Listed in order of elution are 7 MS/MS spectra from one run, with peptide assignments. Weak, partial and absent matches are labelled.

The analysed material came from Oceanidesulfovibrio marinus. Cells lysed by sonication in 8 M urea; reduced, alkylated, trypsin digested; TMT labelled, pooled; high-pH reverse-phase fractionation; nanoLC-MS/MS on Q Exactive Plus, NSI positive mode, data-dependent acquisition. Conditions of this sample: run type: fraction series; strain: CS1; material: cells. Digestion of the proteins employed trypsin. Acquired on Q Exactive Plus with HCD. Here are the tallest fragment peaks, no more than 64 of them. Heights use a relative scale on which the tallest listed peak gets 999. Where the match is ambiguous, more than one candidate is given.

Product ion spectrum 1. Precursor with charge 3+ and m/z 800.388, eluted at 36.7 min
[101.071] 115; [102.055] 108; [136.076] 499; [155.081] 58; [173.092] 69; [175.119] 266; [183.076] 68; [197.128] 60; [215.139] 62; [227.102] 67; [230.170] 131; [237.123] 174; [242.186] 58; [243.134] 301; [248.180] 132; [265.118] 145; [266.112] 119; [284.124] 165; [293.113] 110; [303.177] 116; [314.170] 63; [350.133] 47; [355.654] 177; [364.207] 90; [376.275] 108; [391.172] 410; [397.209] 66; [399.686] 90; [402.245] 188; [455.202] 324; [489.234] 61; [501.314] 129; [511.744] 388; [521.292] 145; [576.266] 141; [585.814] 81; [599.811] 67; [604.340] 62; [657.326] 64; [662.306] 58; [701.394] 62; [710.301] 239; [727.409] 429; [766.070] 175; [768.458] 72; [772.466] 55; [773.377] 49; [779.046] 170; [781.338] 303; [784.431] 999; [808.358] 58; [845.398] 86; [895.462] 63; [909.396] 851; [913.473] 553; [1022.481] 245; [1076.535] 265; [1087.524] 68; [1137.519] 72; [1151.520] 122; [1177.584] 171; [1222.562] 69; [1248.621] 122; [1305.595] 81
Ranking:
  [+229.1629]-W[+31.9898]M[+15.9949]DAQLEATYEGPEVVQR - 0.90
Mods: a TMT 6/10/11-plex tag on the N-terminus, dioxidation on W1 and oxidation on M2
Cleavages seen: 14 of 17
Annotated peaks:
[101.071] 115 (immonium Q); [102.055] 108 (immonium E); [136.076] 499 (immonium Y); [155.081] 58 (int GP); [173.092] 69 (int AT); [175.119] 266 (y1); [183.076] 68 (n/a); [197.128] 60 (n/a); [215.139] 62 (int LE-CO); [227.102] 67 (int PE); [230.170] 131 (intact tag); [237.123] 174 (int TY-CO); [242.186] 58 (n/a); [243.134] 301 (int LE); [248.180] 132 (n/a); [265.118] 145 (int TY); [266.112] 119 (int EGP-H2O); [284.124] 165 (int EGP); [293.113] 110 (int YE); [303.177] 116 (y2); [314.170] 63 (int LEA); [350.133] 47 (int YEG); [355.654] 177 (n/a); [364.207] 90 (y6 2+); [376.275] 108 (n/a); [391.172] 410 (n/a); [397.209] 66 (n/a); [399.686] 90 (n/a); [402.245] 188 (y3); [455.202] 324 (n/a); [489.234] 61 (n/a); [501.314] 129 (y4); [511.744] 388 (n/a); [521.292] 145 (n/a); [576.266] 141 (n/a); [585.814] 81 (n/a); [599.811] 67 (n/a); [604.340] 62 (n/a); [657.326] 64 (n/a); [662.306] 58 (n/a); [701.394] 62 (n/a); [710.301] 239 (b3); [727.409] 429 (y6); [766.070] 175 (n/a); [768.458] 72 (n/a); [772.466] 55 (n/a); [773.377] 49 (n/a); [779.046] 170 (p-CH4SO 3+); [781.338] 303 (b4); [784.431] 999 (y7); [808.358] 58 (n/a); [845.398] 86 (b5-CH4SO); [895.462] 63 (y8-H2O); [909.396] 851 (b5); [913.473] 553 (y8); [1022.481] 245 (b6); [1076.535] 265 (y9); [1087.524] 68 (b7-CH4SO); [1137.519] 72 (n/a); [1151.520] 122 (b7); [1177.584] 171 (y10); [1222.562] 69 (b8); [1248.621] 122 (y11); [1305.595] 81 (b9-H2O)

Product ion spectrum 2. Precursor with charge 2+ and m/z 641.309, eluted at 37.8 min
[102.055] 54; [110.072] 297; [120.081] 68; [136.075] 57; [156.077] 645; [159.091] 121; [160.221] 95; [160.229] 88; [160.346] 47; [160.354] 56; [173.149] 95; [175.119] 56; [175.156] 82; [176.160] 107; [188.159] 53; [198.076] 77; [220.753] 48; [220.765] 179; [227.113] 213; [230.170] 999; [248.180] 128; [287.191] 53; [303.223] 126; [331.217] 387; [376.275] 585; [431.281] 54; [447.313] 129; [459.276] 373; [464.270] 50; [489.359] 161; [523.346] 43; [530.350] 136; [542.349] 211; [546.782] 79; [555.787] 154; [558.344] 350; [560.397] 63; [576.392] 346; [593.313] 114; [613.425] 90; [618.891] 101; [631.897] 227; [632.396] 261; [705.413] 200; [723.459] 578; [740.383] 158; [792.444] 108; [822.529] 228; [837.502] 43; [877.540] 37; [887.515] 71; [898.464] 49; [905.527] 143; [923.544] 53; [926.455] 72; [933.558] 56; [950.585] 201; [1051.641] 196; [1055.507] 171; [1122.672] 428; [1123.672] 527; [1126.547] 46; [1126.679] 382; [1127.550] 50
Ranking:
  [+229.1629]-YAEFWEAH - 0.99
Mods: a TMT 6/10/11-plex tag on the N-terminus
Cleavages seen: 6 of 7
Protein match: Chaperone protein HtpG (htpG, A0ABX6NKX9)
Protein's organism: Oceanidesulfovibrio marinus
Peptide ends: one end was not made by the enzyme
Annotated peaks:
[102.055] 54 (immonium E); [110.072] 297 (immonium H); [120.081] 68 (immonium F); [136.075] 57 (immonium Y); [156.077] 645 (y1); [159.091] 121 (immonium W); [160.221] 95 (n/a); [160.229] 88 (n/a); [160.346] 47 (n/a); [160.354] 56 (n/a); [173.149] 95 (n/a); [175.119] 56 (n/a); [175.156] 82 (n/a); [176.160] 107 (n/a); [188.159] 53 (n/a); [198.076] 77 (n/a); [220.753] 48 (n/a); [220.765] 179 (n/a); [227.113] 213 (y2); [230.170] 999 (intact tag); [248.180] 128 (n/a); [287.191] 53 (n/a); [303.223] 126 (n/a); [331.217] 387 (n/a); [376.275] 585 (n/a); [431.281] 54 (n/a); [447.313] 129 (n/a); [459.276] 373 (n/a); [464.270] 50 (b2); [489.359] 161 (n/a); [523.346] 43 (n/a); [530.350] 136 (n/a); [542.349] 211 (n/a); [546.782] 79 (n/a); [555.787] 154 (n/a); [558.344] 350 (n/a); [560.397] 63 (n/a); [576.392] 346 (n/a); [593.313] 114 (b3); [613.425] 90 (n/a); [618.891] 101 (n/a); [631.897] 227 (n/a); [632.396] 261 (n/a); [705.413] 200 (n/a); [723.459] 578 (n/a); [740.383] 158 (b4); [792.444] 108 (n/a); [822.529] 228 (n/a); [837.502] 43 (n/a); [877.540] 37 (n/a); [887.515] 71 (n/a); [898.464] 49 (a5); [905.527] 143 (n/a); [923.544] 53 (n/a); [926.455] 72 (b5); [933.558] 56 (n/a); [950.585] 201 (n/a); [1051.641] 196 (n/a); [1055.507] 171 (b6); [1122.672] 428 (n/a); [1123.672] 527 (n/a); [1126.547] 46 (b7); [1126.679] 382 (n/a); [1127.550] 50 (b7 isotope)

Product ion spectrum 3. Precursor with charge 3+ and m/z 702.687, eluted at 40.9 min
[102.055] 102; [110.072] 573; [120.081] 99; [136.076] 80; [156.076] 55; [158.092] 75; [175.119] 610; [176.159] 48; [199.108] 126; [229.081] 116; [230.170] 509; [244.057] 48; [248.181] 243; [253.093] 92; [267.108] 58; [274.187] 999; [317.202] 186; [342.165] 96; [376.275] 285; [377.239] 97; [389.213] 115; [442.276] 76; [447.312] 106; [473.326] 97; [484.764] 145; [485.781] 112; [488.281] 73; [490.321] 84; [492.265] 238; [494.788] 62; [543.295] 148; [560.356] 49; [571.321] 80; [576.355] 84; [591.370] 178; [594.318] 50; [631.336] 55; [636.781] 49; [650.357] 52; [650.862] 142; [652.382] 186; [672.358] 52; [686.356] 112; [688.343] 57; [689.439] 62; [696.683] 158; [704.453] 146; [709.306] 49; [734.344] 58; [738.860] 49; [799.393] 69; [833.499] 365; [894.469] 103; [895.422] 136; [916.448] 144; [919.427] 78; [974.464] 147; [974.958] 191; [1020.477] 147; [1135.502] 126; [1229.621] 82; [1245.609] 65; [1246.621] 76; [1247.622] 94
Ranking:
  [+229.1629]-SPSEMFTEGAEIEAK[+229.1629] with a sodium ion in place of a proton (+21.982 Da); the site is not settled - 0.90
Protein match: Small ribosomal subunit protein bS1 (DQK91_03295, A0A6P1ZKT8)
Protein's organism: Oceanidesulfovibrio marinus
Annotated peaks:
[102.055] 102 (immonium E); [110.072] 573 (n/a); [120.081] 99 (immonium F); [136.076] 80 (n/a); [156.076] 55 (n/a); [158.092] 75 (n/a); [175.119] 610 (n/a); [176.159] 48 (n/a); [199.108] 126 (n/a); [229.081] 116 (n/a); [230.170] 509 (intact tag); [244.057] 48 (n/a); [248.181] 243 (n/a); [253.093] 92 (n/a); [267.108] 58 (n/a); [274.187] 999 (n/a); [317.202] 186 (b1); [342.165] 96 (n/a); [376.275] 285 (y1); [377.239] 97 (n/a); [389.213] 115 (n/a); [442.276] 76 (n/a); [447.312] 106 (y2); [473.326] 97 (n/a); [484.764] 145 (y7 2+); [485.781] 112 (n/a); [488.281] 73 (n/a); [490.321] 84 (n/a); [492.265] 238 (n/a); [494.788] 62 (n/a); [543.295] 148 (n/a); [560.356] 49 (n/a); [571.321] 80 (n/a); [576.355] 84 (y3); [591.370] 178 (n/a); [594.318] 50 (n/a); [631.336] 55 (n/a); [636.781] 49 (n/a); [650.357] 52 (n/a); [650.862] 142 (n/a); [652.382] 186 (n/a); [672.358] 52 (n/a); [686.356] 112 (n/a); [688.343] 57 (n/a); [689.439] 62 (y4); [696.683] 158 (p-H2O 3+); [704.453] 146 (n/a); [709.306] 49 (n/a); [734.344] 58 (n/a); [738.860] 49 (y11 2+); [799.393] 69 (n/a); [833.499] 365 (n/a); [894.469] 103 (y6-NH3); [895.422] 136 (y14 2+); [916.448] 144 (n/a); [919.427] 78 (n/a); [974.464] 147 (n/a); [974.958] 191 (n/a); [1020.477] 147 (n/a); [1135.502] 126 (n/a); [1229.621] 82 (n/a); [1245.609] 65 (n/a); [1246.621] 76 (n/a); [1247.622] 94 (n/a)

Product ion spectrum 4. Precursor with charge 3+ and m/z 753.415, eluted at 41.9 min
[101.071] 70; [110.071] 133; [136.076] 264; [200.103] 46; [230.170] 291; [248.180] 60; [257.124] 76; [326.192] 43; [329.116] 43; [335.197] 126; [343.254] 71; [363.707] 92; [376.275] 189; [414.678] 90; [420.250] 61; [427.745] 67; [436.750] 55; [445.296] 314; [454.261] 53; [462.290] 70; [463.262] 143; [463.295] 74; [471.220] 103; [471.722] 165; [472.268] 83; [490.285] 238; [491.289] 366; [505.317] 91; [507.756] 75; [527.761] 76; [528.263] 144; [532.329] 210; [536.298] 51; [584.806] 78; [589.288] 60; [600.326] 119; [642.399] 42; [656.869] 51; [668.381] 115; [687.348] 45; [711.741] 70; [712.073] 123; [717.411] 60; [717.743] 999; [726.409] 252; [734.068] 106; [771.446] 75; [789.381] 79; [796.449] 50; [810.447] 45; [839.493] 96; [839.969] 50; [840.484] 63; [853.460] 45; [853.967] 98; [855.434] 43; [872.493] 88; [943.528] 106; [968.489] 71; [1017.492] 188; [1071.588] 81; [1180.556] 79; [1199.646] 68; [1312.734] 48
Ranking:
  [+229.1629]-LLGEETAQQLLGH[+15.9949]SC[+57.0215]K[+229.1629] - 0.35
Annotated peaks:
[101.071] 70 (immonium Q); [110.071] 133 (immonium H); [136.076] 264 (n/a); [200.103] 46 (n/a); [230.170] 291 (intact tag); [248.180] 60 (n/a); [257.124] 76 (n/a); [326.192] 43 (n/a); [329.116] 43 (n/a); [335.197] 126 (n/a); [343.254] 71 (b1); [363.707] 92 (n/a); [376.275] 189 (y1); [414.678] 90 (n/a); [420.250] 61 (n/a); [427.745] 67 (n/a); [436.750] 55 (n/a); [445.296] 314 (n/a); [454.261] 53 (n/a); [462.290] 70 (n/a); [463.262] 143 (n/a); [463.295] 74 (n/a); [471.220] 103 (n/a); [471.722] 165 (n/a); [472.268] 83 (n/a); [490.285] 238 (n/a); [491.289] 366 (n/a); [505.317] 91 (n/a); [507.756] 75 (n/a); [527.761] 76 (n/a); [528.263] 144 (n/a); [532.329] 210 (n/a); [536.298] 51 (n/a); [584.806] 78 (n/a); [589.288] 60 (n/a); [600.326] 119 (n/a); [642.399] 42 (b4); [656.869] 51 (n/a); [668.381] 115 (n/a); [687.348] 45 (n/a); [711.741] 70 (n/a); [712.073] 123 (n/a); [717.411] 60 (n/a); [717.743] 999 (n/a); [726.409] 252 (n/a); [734.068] 106 (n/a); [771.446] 75 (b5); [789.381] 79 (n/a); [796.449] 50 (n/a); [810.447] 45 (n/a); [839.493] 96 (n/a); [839.969] 50 (n/a); [840.484] 63 (n/a); [853.460] 45 (n/a); [853.967] 98 (n/a); [855.434] 43 (n/a); [872.493] 88 (b6); [943.528] 106 (b7); [968.489] 71 (n/a); [1017.492] 188 (n/a); [1071.588] 81 (b8); [1180.556] 79 (n/a); [1199.646] 68 (b9); [1312.734] 48 (b10)

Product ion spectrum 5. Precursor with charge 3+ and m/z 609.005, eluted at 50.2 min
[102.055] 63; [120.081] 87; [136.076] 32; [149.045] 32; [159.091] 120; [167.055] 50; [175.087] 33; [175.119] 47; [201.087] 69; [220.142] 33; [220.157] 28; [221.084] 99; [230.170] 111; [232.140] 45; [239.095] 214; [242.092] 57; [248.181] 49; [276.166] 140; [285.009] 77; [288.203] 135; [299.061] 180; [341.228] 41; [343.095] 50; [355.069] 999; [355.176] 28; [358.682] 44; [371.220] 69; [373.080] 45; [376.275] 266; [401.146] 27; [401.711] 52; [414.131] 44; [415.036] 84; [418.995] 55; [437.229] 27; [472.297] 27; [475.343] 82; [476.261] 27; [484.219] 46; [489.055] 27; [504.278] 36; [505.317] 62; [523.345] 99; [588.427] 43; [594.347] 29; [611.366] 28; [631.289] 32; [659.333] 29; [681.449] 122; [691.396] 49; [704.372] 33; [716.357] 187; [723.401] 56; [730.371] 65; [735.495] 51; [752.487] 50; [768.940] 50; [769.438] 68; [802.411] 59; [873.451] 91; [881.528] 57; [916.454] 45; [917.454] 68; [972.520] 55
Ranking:
  [+229.1629]-IGPLAAELDPDLDTR - 0.80
Annotated peaks:
[102.055] 63 (immonium E); [120.081] 87 (n/a); [136.076] 32 (n/a); [149.045] 32 (n/a); [159.091] 120 (n/a); [167.055] 50 (n/a); [175.087] 33 (n/a); [175.119] 47 (y1); [201.087] 69 (n/a); [220.142] 33 (n/a); [220.157] 28 (n/a); [221.084] 99 (n/a); [230.170] 111 (intact tag); [232.140] 45 (n/a); [239.095] 214 (n/a); [242.092] 57 (n/a); [248.181] 49 (n/a); [276.166] 140 (y2); [285.009] 77 (n/a); [288.203] 135 (n/a); [299.061] 180 (n/a); [341.228] 41 (n/a); [343.095] 50 (n/a); [355.069] 999 (n/a); [355.176] 28 (n/a); [358.682] 44 (y6 2+); [371.220] 69 (n/a); [373.080] 45 (n/a); [376.275] 266 (n/a); [401.146] 27 (n/a); [401.711] 52 (n/a); [414.131] 44 (n/a); [415.036] 84 (n/a); [418.995] 55 (n/a); [437.229] 27 (n/a); [472.297] 27 (n/a); [475.343] 82 (n/a); [476.261] 27 (n/a); [484.219] 46 (n/a); [489.055] 27 (n/a); [504.278] 36 (y4); [505.317] 62 (n/a); [523.345] 99 (n/a); [588.427] 43 (n/a); [594.347] 29 (n/a); [611.366] 28 (n/a); [631.289] 32 (n/a); [659.333] 29 (n/a); [681.449] 122 (b5); [691.396] 49 (n/a); [704.372] 33 (n/a); [716.357] 187 (y6); [723.401] 56 (n/a); [730.371] 65 (n/a); [735.495] 51 (n/a); [752.487] 50 (b6); [768.940] 50 (n/a); [769.438] 68 (n/a); [802.411] 59 (n/a); [873.451] 91 (n/a); [881.528] 57 (b7); [916.454] 45 (n/a); [917.454] 68 (n/a); [972.520] 55 (n/a)

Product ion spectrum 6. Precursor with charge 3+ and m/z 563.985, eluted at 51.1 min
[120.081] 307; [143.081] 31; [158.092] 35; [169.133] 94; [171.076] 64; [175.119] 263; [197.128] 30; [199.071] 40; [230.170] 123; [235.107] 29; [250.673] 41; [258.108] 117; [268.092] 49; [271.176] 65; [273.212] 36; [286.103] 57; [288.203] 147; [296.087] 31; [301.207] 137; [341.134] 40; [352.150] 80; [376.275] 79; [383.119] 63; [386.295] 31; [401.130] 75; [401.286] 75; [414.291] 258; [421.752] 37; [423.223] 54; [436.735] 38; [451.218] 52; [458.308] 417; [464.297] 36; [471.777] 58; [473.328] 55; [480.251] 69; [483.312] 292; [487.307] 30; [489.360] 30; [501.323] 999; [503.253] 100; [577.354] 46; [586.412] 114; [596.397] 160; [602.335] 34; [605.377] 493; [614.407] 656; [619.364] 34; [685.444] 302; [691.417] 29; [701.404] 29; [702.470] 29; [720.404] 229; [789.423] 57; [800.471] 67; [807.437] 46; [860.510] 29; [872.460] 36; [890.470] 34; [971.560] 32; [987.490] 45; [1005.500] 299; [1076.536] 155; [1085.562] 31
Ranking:
  [+229.1629]-ALSLADT[-18.0106]SDFGILR - 0.75
  [+229.1629]-ALSLADTS[-18.0106]DFGILR - 0.15
Protein match: ACT domain-containing protein (DQK91_07130, A0A6P1ZK42)
Protein's organism: Oceanidesulfovibrio marinus
Annotated peaks, taking the likeliest candidate:
[120.081] 307 (immonium F); [143.081] 31 (int T[-18.0106]S-CO); [158.092] 35 (y1-NH3); [169.133] 94 (n/a); [171.076] 64 (int T[-18.0106]S); [175.119] 263 (y1); [197.128] 30 (n/a); [199.071] 40 (int DT[-18.0106]); [230.170] 123 (intact tag); [235.107] 29 (n/a); [250.673] 41 (n/a); [258.108] 117 (n/a); [268.092] 49 (int DT[-18.0106]S-H2O); [271.176] 65 (y2-NH3); [273.212] 36 (a1); [286.103] 57 (int DT[-18.0106]S); [288.203] 147 (y2); [296.087] 31 (n/a); [301.207] 137 (b1); [341.134] 40 (n/a); [352.150] 80 (n/a); [376.275] 79 (n/a); [383.119] 63 (n/a); [386.295] 31 (a2); [401.130] 75 (int DT[-18.0106]SD); [401.286] 75 (y3); [414.291] 258 (b2); [421.752] 37 (n/a); [423.223] 54 (n/a); [436.735] 38 (y8-H2O 2+); [451.218] 52 (n/a); [458.308] 417 (y4); [464.297] 36 (n/a); [471.777] 58 (n/a); [473.328] 55 (a3); [480.251] 69 (n/a); [483.312] 292 (b3-H2O); [487.307] 30 (n/a); [489.360] 30 (n/a); [501.323] 999 (b3); [503.253] 100 (y9 2+); [577.354] 46 (n/a); [586.412] 114 (a4); [596.397] 160 (b4-H2O); [602.335] 34 (n/a); [605.377] 493 (y5); [614.407] 656 (b4); [619.364] 34 (n/a); [685.444] 302 (b5); [691.417] 29 (n/a); [701.404] 29 (n/a); [702.470] 29 (n/a); [720.404] 229 (y6); [789.423] 57 (y7-H2O); [800.471] 67 (b6); [807.437] 46 (y7); [860.510] 29 (n/a); [872.460] 36 (y8-H2O); [890.470] 34 (y8); [971.560] 32 (n/a); [987.490] 45 (y9-H2O); [1005.500] 299 (y9); [1076.536] 155 (y10); [1085.562] 31 (b9)

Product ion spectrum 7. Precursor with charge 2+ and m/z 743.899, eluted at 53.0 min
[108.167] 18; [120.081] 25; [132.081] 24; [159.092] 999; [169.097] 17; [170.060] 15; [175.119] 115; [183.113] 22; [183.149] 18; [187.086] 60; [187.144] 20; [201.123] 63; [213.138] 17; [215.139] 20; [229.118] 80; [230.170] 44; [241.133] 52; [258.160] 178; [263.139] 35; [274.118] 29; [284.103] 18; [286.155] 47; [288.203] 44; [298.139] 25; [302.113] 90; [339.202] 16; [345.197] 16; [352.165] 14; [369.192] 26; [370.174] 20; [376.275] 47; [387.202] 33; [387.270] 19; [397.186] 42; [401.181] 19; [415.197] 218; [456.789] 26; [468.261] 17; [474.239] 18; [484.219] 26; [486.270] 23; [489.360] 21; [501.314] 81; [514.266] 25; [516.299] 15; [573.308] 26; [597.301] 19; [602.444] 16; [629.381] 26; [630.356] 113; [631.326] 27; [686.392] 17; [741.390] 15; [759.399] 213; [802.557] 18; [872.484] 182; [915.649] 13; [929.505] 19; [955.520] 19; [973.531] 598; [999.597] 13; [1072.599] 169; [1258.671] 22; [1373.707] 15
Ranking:
  LDWVTLEENVLR - 0.99
Mods: none
Cleavages seen: 11 of 11
Annotated peaks:
[108.167] 18 (n/a); [120.081] 25 (n/a); [132.081] 24 (n/a); [159.092] 999 (immonium W); [169.097] 17 (n/a); [170.060] 15 (n/a); [175.119] 115 (y1); [183.113] 22 (n/a); [183.149] 18 (n/a); [187.086] 60 (n/a); [187.144] 20 (int TL-CO); [201.123] 63 (a2); [213.138] 17 (n/a); [215.139] 20 (int TL); [229.118] 80 (b2); [230.170] 44 (n/a); [241.133] 52 (n/a); [258.160] 178 (int WV-CO); [263.139] 35 (n/a); [274.118] 29 (int DW-CO); [284.103] 18 (n/a); [286.155] 47 (int WV); [288.203] 44 (y2); [298.139] 25 (n/a); [302.113] 90 (int DW); [339.202] 16 (n/a); [345.197] 16 (n/a); [352.165] 14 (n/a); [369.192] 26 (n/a); [370.174] 20 (n/a); [376.275] 47 (n/a); [387.202] 33 (a3); [387.270] 19 (y3); [397.186] 42 (b3-H2O); [401.181] 19 (int DWV); [415.197] 218 (b3); [456.789] 26 (n/a); [468.261] 17 (n/a); [474.239] 18 (n/a); [484.219] 26 (n/a); [486.270] 23 (a4); [489.360] 21 (n/a); [501.314] 81 (y4); [514.266] 25 (b4); [516.299] 15 (n/a); [573.308] 26 (n/a); [597.301] 19 (b5-H2O); [602.444] 16 (n/a); [629.381] 26 (n/a); [630.356] 113 (y5); [631.326] 27 (n/a); [686.392] 17 (n/a); [741.390] 15 (y6-H2O); [759.399] 213 (y6); [802.557] 18 (n/a); [872.484] 182 (y7); [915.649] 13 (n/a); [929.505] 19 (n/a); [955.520] 19 (y8-H2O); [973.531] 598 (y8); [999.597] 13 (n/a); [1072.599] 169 (y9); [1258.671] 22 (y10); [1373.707] 15 (y11)